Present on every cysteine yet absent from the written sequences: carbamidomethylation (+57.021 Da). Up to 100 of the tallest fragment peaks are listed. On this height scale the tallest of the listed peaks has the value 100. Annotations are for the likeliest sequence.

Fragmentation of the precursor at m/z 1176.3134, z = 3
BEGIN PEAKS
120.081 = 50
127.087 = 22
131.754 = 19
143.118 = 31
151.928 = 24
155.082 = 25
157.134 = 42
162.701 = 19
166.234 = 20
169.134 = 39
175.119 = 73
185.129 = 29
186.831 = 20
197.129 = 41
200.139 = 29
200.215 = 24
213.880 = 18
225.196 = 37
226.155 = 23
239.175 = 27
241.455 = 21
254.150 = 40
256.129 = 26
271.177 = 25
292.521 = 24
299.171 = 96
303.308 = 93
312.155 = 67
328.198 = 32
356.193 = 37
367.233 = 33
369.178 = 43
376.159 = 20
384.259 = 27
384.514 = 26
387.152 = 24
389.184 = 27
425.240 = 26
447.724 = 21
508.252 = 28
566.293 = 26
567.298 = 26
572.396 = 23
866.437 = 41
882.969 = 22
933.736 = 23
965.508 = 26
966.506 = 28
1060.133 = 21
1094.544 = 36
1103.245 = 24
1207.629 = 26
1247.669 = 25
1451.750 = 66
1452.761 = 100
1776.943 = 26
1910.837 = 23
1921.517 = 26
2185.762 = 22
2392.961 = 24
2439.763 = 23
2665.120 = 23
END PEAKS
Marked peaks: 175.119 = y1, 508.252 = y4, 866.437 = y7, 965.508 = y8, 1094.544 = y9, 1207.629 = y10, 1451.750 = y12, 185.129 = b2, 299.171 = b4, 157.134 = a2, 271.177 = a4, 254.150 = GPV internal, 312.155 = PVD internal, 367.233 = IGPV internal, 369.178 = GPVD internal, 389.184 = IM[Oxidation]Q internal, 425.240 = PVDL internal, 120.081 = immonium F, 966.506 = y8 M+1, 1452.761 = y12 M+1
Best candidate: ALGGIGPVDLLVNNAALVIM[Oxidation]QPFLEVTKEAFDR
How sure: high, 90%
Chemical formula: C160H260N40O47S
Intensity explained: 44%
Cleavages seen: 9 of 32
Organism: Mus musculus

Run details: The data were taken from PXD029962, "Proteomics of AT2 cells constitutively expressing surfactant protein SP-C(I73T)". Sample: Mus musculus. Peptides were produced with trypsin as the protease. Precursors were fragmented using HCD; instrument: Q Exactive HF.